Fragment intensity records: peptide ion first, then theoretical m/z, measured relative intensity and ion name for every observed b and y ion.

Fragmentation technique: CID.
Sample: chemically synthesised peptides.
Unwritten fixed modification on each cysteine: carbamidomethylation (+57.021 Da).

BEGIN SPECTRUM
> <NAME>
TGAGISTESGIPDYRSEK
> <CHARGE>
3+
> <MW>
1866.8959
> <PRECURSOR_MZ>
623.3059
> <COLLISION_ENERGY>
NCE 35
Ion m/z,RA %,ion
182.097,1,y3(2+)
230.114,2,b3
260.148,1,y4(2+)
276.155,1,y2
287.135,3,b4
341.680,4,y5(2+)
363.187,1,y3
399.193,2,y6(2+)
400.219,8,b5
447.719,8,y7(2+)
487.251,2,b6
504.261,2,y8(2+)
519.289,2,y4
532.772,3,y9(2+)
576.288,6,y10(2+)
588.299,5,b7
640.810,6,y11(2+)
682.352,5,y5
691.333,22,y12(2+)
717.341,5,b8
734.849,100,y13(2+)
753.365,2,b15(2+)
791.391,18,y14(2+)
796.881,3,b16(2+)
797.379,2,y6
804.373,3,b9
819.902,35,y15(2+)
855.421,23,y16(2+)
861.395,5,b10
861.402,5,b17(2+)
883.931,7,y17(2+)
894.432,7,y7
974.479,2,b11
1007.516,1,y8
1064.537,1,y9
1071.532,1,b12
1151.569,1,y10
1186.559,1,b13
1280.612,1,y11
1381.659,1,y12
END SPECTRUM

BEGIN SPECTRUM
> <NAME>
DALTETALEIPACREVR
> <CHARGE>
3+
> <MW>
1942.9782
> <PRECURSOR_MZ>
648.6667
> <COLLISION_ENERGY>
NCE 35
Ion m/z,RA %,ion
187.071,2,b2
274.187,3,y2
280.169,1,y4(2+)
300.155,10,b3
360.185,1,y5(2+)
395.703,1,y6(2+)
401.203,10,b4
403.230,1,y3
444.229,14,y7(2+)
500.771,15,y8(2+)
530.246,4,b5
559.331,1,y4
565.293,7,y9(2+)
621.835,16,y10(2+)
631.293,11,b6
657.353,15,y11(2+)
702.330,5,b7
707.877,29,y12(2+)
719.362,1,y5
772.398,37,y13(2+)
790.399,1,y6
815.415,7,b8
822.922,100,y14(2+)
835.906,3,b15(2+)
879.464,32,y15(2+)
885.441,1,b16(2+)
887.452,1,y7
944.457,3,b9
1057.541,3,b10
1129.578,1,y9
END SPECTRUM

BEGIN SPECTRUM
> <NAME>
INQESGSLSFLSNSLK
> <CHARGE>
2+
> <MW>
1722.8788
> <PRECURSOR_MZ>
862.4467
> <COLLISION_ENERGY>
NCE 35
Ion m/z,RA %,ion
260.197,3,y2
347.229,4,y3
356.193,14,b3
448.248,1,y8(2+)
461.272,13,y4
485.235,15,b4
548.304,56,y5
548.306,56,y10(2+)
572.267,8,b5
629.289,5,b6
661.388,35,y6
716.321,9,b7
748.883,48,y14(2+)
805.905,37,y15(2+)
808.456,99,y7
829.405,57,b8
895.488,100,y8
916.437,7,b9
1008.572,42,y9
1063.505,15,b10
1095.604,21,y10
1152.626,48,y11
1176.589,21,b11
1239.658,72,y12
1263.622,8,b12
1368.701,26,y13
1377.664,3,b13
1464.697,1,b14
1496.759,4,y14
1577.781,7,b15
END SPECTRUM

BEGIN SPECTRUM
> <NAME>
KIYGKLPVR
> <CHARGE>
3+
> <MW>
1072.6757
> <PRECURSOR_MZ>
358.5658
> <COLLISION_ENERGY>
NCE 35
Ion m/z,RA %,ion
137.597,1,y2(2+)
175.119,6,y1
186.124,35,y3(2+)
203.128,1,b3(2+)
231.639,1,b4(2+)
242.666,31,y4(2+)
274.187,9,y2
295.687,3,b5(2+)
306.713,1,y5(2+)
335.224,48,y6(2+)
352.229,19,b6(2+)
371.240,100,y3
405.250,1,b3
416.756,22,y7(2+)
450.289,2,b8(2+)
462.271,6,b4
473.298,29,y8(2+)
484.324,12,y4
590.366,14,b5
612.419,1,y5
669.441,3,y6
703.450,3,b6
832.504,1,y7
END SPECTRUM

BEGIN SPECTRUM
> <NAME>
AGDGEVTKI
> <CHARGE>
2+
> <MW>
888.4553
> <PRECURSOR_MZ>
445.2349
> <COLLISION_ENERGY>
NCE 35
Ion m/z,RA %,ion
129.066,10,b2
132.102,16,y1
244.093,17,b3
260.197,33,y2
295.181,1,y5(2+)
301.114,6,b4
323.692,1,y6(2+)
361.245,52,y3
379.688,34,b8(2+)
381.206,8,y7(2+)
409.716,5,y8(2+)
430.157,45,b5
460.313,46,y4
529.225,35,b6
589.356,11,y5
630.273,45,b7
646.377,25,y6
758.368,100,b8
761.404,32,y7
818.425,9,y8
END SPECTRUM

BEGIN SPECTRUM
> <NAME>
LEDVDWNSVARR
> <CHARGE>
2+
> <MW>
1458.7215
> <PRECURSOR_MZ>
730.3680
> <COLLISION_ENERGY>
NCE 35
Ion m/z,RA %,ion
243.134,2,b2
331.220,1,y2
351.704,1,y6(2+)
358.161,4,b3
402.257,1,y3
444.744,100,y7(2+)
457.229,1,b4
501.326,1,y4
502.257,4,y8(2+)
551.791,62,y9(2+)
572.256,4,b5
588.358,2,y5
609.305,34,y10(2+)
643.312,1,b11(2+)
673.826,2,y11(2+)
702.401,7,y6
758.336,1,b6
872.378,3,b7
888.480,6,y7
959.411,1,b8
1003.507,1,y8
1058.479,1,b9
1102.575,1,y9
1129.516,1,b10
1217.602,1,y10
1285.617,8,b11
1346.645,1,y11
END SPECTRUM

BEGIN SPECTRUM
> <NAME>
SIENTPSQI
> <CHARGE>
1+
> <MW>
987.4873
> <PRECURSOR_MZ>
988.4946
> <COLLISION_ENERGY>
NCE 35
Ion m/z,RA %,ion
330.166,1,b3
347.193,1,y3
444.209,100,b4
444.245,100,y4
545.257,24,b5
545.293,24,y5
642.309,5,b6
659.336,12,y6
729.341,3,b7
788.378,16,y7
857.400,25,b8
901.463,1,y8
END SPECTRUM

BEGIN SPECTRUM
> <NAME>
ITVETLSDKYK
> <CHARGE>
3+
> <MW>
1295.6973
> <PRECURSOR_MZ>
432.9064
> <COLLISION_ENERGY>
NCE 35
Ion m/z,RA %,ion
147.113,1,y1
215.139,10,b2
219.639,1,y3(2+)
277.153,1,y4(2+)
310.176,1,y2
314.207,1,b3
320.669,2,y5(2+)
377.211,1,y6(2+)
438.271,1,y3
443.250,1,b4
492.256,5,y8(2+)
494.271,1,b9(2+)
541.790,100,y9(2+)
544.298,1,b5
553.298,1,y4
575.803,1,b10(2+)
592.314,57,y10(2+)
640.330,3,y5
657.382,1,b6
744.414,1,b7
753.414,1,y6
854.462,1,y7
859.441,1,b8
983.504,1,y8
1150.599,1,b10
END SPECTRUM

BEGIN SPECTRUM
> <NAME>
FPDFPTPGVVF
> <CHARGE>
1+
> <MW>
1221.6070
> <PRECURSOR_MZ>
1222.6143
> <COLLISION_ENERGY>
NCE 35
Ion m/z,RA %,ion
360.155,5,b3
364.223,1,y3
421.245,1,y4
507.224,10,b4
518.297,56,y5
604.277,3,b5
619.345,3,y6
705.324,53,b6
716.398,44,y7
802.377,2,b7
859.398,10,b8
863.466,34,y8
958.467,65,b9
978.493,2,y9
1057.535,100,b10
1075.546,9,y10
END SPECTRUM

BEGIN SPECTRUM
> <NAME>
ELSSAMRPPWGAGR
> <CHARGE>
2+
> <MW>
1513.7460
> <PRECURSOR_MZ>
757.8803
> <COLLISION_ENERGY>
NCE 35
Ion m/z,RA %,ion
232.140,1,y2
243.134,1,b2
303.178,1,y3
330.166,1,b3
360.199,3,y4
370.696,2,y7(2+)
388.192,1,b7(2+)
417.198,1,b4
448.746,1,y8(2+)
485.245,1,b9(2+)
488.235,2,b5
514.266,3,y9(2+)
546.278,3,y5
549.785,3,y10(2+)
578.284,2,b10(2+)
593.301,5,y11(2+)
606.795,3,b11(2+)
619.276,2,b6
636.817,5,y12(2+)
642.314,2,b12(2+)
643.331,5,y6
670.824,2,b13(2+)
693.359,55,y13(2+)
740.384,100,y7
775.377,22,b7
872.429,1,b8
896.485,1,y8
969.482,1,b9
1027.525,1,y9
1098.562,1,y10
1155.562,2,b10
1185.595,1,y11
1212.583,2,b11
1272.627,1,y12
1283.620,1,b12
1340.642,5,b13
1385.711,1,y13
END SPECTRUM

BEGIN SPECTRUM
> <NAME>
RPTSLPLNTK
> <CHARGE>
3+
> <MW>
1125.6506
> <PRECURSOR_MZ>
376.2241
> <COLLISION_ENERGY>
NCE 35
Ion m/z,RA %,ion
147.113,1,y1
178.108,1,b3(2+)
221.624,1,b4(2+)
238.147,1,y4(2+)
254.161,3,b2
278.166,32,b5(2+)
286.674,100,y5(2+)
326.692,5,b6(2+)
343.216,9,y6(2+)
362.203,2,y3
383.235,1,b7(2+)
386.732,1,y7(2+)
437.256,5,y8(2+)
440.256,1,b8(2+)
442.241,17,b4
475.287,3,y4
485.782,1,y9(2+)
490.780,1,b9(2+)
555.325,40,b5
572.340,62,y5
685.424,1,y6
765.462,1,b7
772.456,1,y7
END SPECTRUM

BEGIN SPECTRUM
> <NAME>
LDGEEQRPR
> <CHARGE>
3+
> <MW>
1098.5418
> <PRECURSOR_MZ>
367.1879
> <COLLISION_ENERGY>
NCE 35
Ion m/z,RA %,ion
175.119,1,y1
214.640,1,y3(2+)
229.118,22,b2
272.172,1,y2
278.669,14,y4(2+)
286.140,1,b3
343.191,7,y5(2+)
407.712,2,y6(2+)
415.182,1,b4
428.273,1,y3
436.223,100,y7(2+)
463.222,1,b8(2+)
493.736,94,y8(2+)
544.225,1,b5
556.331,1,y4
END SPECTRUM

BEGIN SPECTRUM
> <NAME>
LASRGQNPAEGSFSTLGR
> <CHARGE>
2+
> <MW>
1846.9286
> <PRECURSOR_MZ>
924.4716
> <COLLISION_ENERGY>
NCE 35
Ion m/z,RA %,ion
272.160,1,b3
345.224,4,y3
428.262,11,b4
446.272,4,y4
448.241,1,b9(2+)
477.238,1,y9(2+)
485.283,4,b5
533.304,8,y5
541.273,1,b11(2+)
561.283,3,y11(2+)
584.789,1,b12(2+)
613.342,8,b6
618.304,1,y12(2+)
658.323,3,b13(2+)
680.373,7,y6
682.334,5,y13(2+)
727.385,38,b7
752.363,1,b15(2+)
767.405,7,y7
788.895,7,y15(2+)
824.426,100,y8
824.437,100,b8
832.411,12,y16(2+)
837.416,3,b17(2+)
867.930,7,y17(2+)
895.474,15,b9
953.469,12,y9
1024.506,90,y10
1024.517,90,b10
1081.538,7,b11
1121.559,78,y11
1168.571,10,b12
1235.601,19,y12
1315.639,9,b13
1363.660,5,y13
1402.671,9,b14
1420.682,36,y14
1503.719,5,b15
1576.783,1,y15
1616.803,2,b16
1663.815,1,y16
1673.824,13,b17
END SPECTRUM